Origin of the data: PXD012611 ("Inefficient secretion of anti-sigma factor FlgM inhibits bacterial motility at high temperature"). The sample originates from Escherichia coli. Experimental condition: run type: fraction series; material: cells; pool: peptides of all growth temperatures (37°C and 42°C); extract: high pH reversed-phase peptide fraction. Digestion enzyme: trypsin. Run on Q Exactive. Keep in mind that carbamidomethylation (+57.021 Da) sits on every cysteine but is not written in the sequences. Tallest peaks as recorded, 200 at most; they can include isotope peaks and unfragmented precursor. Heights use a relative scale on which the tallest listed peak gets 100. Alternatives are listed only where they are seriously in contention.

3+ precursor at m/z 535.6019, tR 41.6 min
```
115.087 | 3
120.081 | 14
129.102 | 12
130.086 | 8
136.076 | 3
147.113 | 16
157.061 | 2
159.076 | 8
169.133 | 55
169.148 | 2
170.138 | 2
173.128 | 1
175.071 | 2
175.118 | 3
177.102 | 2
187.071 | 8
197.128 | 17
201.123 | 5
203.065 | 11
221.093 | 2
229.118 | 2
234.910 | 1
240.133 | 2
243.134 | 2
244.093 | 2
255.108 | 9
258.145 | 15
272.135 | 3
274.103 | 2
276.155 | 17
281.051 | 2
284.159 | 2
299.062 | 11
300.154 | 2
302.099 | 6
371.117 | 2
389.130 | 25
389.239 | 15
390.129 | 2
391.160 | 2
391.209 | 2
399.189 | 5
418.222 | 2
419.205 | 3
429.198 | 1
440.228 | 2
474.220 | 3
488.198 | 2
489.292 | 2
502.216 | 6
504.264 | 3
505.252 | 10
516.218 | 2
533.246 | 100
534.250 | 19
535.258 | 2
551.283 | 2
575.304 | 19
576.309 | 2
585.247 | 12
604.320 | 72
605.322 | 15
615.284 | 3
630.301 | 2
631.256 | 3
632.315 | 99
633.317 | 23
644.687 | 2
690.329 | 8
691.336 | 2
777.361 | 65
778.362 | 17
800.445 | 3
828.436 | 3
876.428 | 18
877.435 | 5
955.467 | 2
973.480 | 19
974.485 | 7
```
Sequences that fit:
- DRFNVPVSDADIEK - 99%
Molecular formula: C69H109N19O25
Calculated mass: 1603.7842 Da
Precursor error: -0.2 ppm
Explained intensity: 93%
Taxon: Escherichia coli
Precursor neutral mass: 1603.784 Da
Marked peaks:
- y1, 147.11
- y2, 276.16
- y3, 389.24
- y4, 504.26
- y5, 575.30
- y6, 690.33
- y7, 777.36
- y8, 876.43
- y9, 973.48
- b2, 272.14
- b3, 419.21
- b4, 533.25
- b5, 632.32
- b7, 828.44
- y1-18, 129.10
- y1-17, 130.09
- y2-18, 258.15
- y9-18, 955.47
- b2-17, 255.11
- b4-17, 516.22
- b5-17, 615.28
- a3, 391.21
- a4, 505.25
- a5, 604.32
- a7, 800.45
- internal-DA-28, 159.08
- internal-VP-28, 169.13
- internal-SD-28, 175.07
- internal-DA, 187.07
- internal-VP, 197.13
- internal-DI-28, 201.12
- internal-SD, 203.07
- internal-DI, 229.12
- internal-IE, 243.13
- internal-SDA, 274.10
- internal-PVS, 284.16
- internal-ADI, 300.15
- internal-DAD, 302.10
- internal-SDAD, 389.13
- internal-PVSD, 399.19
- internal-RFN, 418.22
- internal-ADIE, 429.20
- internal-PVSDAD, 585.25
- immonium F, 120.08
- internal-VP-28 M+1, 170.14
- b4 M+1, 534.25
- b4 M+2, 535.26
- y5 M+1, 576.31
- a5 M+1, 605.32
- b5 M+1, 633.32
- y6 M+1, 691.34
- y7 M+1, 778.36
- y8 M+1, 877.44
- y9 M+1, 974.49